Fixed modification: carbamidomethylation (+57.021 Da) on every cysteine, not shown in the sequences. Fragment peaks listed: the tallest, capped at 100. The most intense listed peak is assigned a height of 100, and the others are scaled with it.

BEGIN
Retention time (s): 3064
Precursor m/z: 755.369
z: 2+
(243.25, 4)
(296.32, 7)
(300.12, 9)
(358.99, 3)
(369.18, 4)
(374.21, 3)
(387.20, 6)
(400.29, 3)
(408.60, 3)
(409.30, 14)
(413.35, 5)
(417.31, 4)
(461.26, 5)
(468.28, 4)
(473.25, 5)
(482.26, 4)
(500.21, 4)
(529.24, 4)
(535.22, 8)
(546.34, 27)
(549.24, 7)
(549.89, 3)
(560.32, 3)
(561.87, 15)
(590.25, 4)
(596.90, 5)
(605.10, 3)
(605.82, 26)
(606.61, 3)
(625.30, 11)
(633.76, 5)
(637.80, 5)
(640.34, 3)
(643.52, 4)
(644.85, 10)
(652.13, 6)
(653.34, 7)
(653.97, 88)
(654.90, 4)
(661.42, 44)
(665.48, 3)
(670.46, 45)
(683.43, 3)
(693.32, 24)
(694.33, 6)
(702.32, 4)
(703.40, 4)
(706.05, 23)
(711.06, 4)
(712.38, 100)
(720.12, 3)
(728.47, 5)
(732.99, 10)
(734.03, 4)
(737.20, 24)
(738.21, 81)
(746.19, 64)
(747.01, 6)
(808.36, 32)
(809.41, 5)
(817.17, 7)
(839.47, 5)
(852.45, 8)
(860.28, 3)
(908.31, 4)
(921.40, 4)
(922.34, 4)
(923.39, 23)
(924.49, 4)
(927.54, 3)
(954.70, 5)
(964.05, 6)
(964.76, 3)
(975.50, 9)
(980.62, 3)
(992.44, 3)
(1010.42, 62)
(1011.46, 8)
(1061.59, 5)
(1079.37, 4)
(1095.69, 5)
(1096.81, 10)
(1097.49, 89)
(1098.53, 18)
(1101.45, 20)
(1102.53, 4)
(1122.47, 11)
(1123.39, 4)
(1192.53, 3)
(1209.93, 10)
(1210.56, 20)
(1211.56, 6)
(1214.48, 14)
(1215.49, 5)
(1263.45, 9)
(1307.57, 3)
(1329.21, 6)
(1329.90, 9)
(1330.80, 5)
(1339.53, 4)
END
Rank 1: VAELSSDDFHLDR(+6.02) - very strong, 99%
Formula: C58[13C]6H98N18O24 | Monoisotopic mass: 1508.7203 Da | Cleavages seen: 11 of 12 | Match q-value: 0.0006 | From protein: Golgi apparatus protein 1 (Glg1, Q61543) | Location: 294-306 | Taxon: Mus musculus
Fragment annotation:
ion	m/z
y9	1097.49
prec-18^2	746.19
y8	1010.42
y11^2	670.46
y11-18^2	661.42
y6	808.36
y4	546.34
y10^2	605.82
y5	693.32
y12^2	706.05
y7	923.39
y10	1210.56
b10	1101.45
y9 M+1	1098.53
y3	409.30
b11	1214.48
b3	300.12
y8 M+1	1011.46
y9^2	549.24
y5 M+1	694.33
y10 M+1	1211.56
b4	413.35
b11 M+1	1215.49
y6 M+1	809.41
b5	500.21
b5-18	482.26
b10 M+1	1102.53
y9-18	1079.37
b7	702.32
y7 M+1	924.49
y11	1339.53
y4-17	529.24
y8-18	992.44
y10-18	1192.53

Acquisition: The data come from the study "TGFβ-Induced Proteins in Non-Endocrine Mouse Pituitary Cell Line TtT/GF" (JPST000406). The sample originates from Mus musculus. Conditions of this sample: strain: TtT/GF; material: cultured cells; silac mix: vehicle (light) and SB431542 TGFβ receptor I inhibitor (heavy); fraction: fraction 2. The peptides result from digestion with trypsin. Instrument | LTQ Orbitrap. Fragments were measured at unit resolution, so match them within 0.5 m/z.